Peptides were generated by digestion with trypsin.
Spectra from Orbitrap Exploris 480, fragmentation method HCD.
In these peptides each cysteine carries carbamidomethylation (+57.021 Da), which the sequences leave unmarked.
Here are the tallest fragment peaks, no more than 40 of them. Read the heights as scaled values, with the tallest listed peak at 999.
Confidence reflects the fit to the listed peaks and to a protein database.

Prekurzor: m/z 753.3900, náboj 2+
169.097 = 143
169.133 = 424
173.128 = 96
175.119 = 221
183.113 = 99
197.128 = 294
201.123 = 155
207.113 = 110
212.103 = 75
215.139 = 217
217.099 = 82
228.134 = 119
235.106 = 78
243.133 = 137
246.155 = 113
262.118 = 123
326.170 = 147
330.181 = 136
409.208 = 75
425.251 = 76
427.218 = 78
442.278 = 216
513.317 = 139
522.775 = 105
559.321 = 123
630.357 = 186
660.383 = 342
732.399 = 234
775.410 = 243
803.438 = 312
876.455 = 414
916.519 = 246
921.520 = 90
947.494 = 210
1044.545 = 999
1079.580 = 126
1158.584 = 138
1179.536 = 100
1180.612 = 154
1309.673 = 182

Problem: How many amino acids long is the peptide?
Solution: It has 14 residues.

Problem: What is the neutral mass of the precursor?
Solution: 1504.765 Da, calculated as (m/z − 1.00728) × 2.

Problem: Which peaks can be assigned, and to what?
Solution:
y1	175.119
y2	246.155
y4	442.278
y5	513.317
y6	660.383
y7	775.410
y8	876.455
y9	947.494
y10	1044.545
y10++	522.775
y11	1158.584
b2	201.123
y4-NH3	425.251
b2-H2O	183.113
b3-H2O	330.181
a2	173.128
PA internal	169.097
PV-CO internal	169.133
PV internal	197.128
SF-CO internal	207.113
NP internal	212.103
SF-H2O internal	217.099
SF internal	235.106
FN internal	262.118

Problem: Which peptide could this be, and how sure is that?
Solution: LSFNPATDFAPVAR - 0.99

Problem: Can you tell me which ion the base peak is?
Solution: At m/z 1044.545: y10, corresponding to the last 10 residues (PATDFAPVAR), charge 1+.